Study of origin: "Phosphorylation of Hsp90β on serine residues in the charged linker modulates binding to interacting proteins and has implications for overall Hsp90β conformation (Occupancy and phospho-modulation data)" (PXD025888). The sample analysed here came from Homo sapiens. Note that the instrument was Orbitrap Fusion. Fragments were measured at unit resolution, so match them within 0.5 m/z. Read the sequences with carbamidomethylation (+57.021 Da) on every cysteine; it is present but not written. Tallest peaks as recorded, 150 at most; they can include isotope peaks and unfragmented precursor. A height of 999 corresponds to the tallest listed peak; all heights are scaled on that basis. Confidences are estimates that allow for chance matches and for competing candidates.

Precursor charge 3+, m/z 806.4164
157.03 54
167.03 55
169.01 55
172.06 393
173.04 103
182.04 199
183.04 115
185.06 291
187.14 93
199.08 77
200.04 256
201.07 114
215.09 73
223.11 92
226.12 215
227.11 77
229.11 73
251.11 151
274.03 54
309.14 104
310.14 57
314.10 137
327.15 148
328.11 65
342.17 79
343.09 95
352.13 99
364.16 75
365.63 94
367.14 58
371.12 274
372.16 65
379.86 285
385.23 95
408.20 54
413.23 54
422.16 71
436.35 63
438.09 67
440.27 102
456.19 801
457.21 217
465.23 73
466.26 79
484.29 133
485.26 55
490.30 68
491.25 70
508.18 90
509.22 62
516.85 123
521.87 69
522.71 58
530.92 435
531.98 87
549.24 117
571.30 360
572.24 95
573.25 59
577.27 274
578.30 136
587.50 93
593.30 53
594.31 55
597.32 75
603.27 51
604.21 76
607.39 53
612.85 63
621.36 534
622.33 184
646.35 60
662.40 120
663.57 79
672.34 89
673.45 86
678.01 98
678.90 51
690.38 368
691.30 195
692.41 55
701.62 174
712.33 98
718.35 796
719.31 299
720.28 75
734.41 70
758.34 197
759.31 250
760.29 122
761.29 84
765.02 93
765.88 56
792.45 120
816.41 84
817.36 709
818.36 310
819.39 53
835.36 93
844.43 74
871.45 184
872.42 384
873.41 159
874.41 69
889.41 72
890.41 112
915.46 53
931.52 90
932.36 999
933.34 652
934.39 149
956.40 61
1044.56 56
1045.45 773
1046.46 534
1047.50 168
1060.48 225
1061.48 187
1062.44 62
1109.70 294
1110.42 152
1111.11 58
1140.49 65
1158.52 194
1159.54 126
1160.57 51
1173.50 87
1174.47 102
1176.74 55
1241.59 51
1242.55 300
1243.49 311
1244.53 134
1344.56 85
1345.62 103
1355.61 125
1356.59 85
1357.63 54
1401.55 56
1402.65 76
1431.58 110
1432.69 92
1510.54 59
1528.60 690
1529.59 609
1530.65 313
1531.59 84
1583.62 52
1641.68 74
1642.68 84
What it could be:
1. QAPQTIHLPSGEILDVFDAAER[Label:13C(6)15N(4)] (99%)
Modified residues: a heavy SILAC label on R22 | Chemical formula: C100[13C]6H167N25[15N]4O35 | Calculated mass: 2416.2262 Da | Error: +0.5 ppm | Explained intensity: 53% | Backbone bonds with an ion: 15 of 21 | Protein: Cytoplasmic aconitate hydratase (ACO1, P21399)
Annotation:
mz,ion
167.03,y1-H2O
172.06,a2
182.04,b2-H2O
185.06,y1
200.04,b2
314.10,y2
367.14,y3-H2O
385.23,y3
408.20,b4-NH3
438.09,y4-H2O
456.19,y4
457.21,y4 isotope
508.18,b5-H2O
571.30,y5
572.24,y5 isotope
621.36,b12-H2O++ or b6-H2O
678.01,b13-H2O++
718.35,y6
719.31,y6 isotope
758.34,b7-H2O
759.31,b7-NH3
760.29,b7-NH3 isotope
765.02,y14++
817.36,y7
818.36,y7 isotope
871.45,b8-H2O
872.42,b8-NH3
873.41,b8-NH3 isotope
889.41,b8
890.41,y16++
932.36,y8
933.34,y8 isotope
1045.45,y9
1046.46,y9 isotope
1109.70,y20++
1140.49,y10-H2O
1158.52,y10
1159.54,y10 isotope
1241.59,b12-H2O
1344.56,y12
1431.58,y13
1432.69,y13 isotope
1528.60,y14
1529.59,y14 isotope